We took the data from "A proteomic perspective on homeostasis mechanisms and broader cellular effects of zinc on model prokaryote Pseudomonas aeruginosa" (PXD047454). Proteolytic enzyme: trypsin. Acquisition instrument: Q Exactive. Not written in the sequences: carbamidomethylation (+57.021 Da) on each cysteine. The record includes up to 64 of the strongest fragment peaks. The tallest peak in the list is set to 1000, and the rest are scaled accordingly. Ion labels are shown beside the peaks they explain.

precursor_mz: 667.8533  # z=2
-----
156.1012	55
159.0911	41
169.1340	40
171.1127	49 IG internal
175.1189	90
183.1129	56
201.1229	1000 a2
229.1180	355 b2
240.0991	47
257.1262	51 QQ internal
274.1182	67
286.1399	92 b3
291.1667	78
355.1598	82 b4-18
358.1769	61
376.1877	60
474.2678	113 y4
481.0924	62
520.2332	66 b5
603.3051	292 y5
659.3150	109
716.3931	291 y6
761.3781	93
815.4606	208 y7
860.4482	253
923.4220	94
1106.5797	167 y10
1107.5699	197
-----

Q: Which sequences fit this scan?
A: DIGSFVLEAQQK
Posterior probability: 99%
Alternative assignments: none

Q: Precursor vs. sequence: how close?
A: Error +3.2 ppm vs. calculated m/z 667.8512.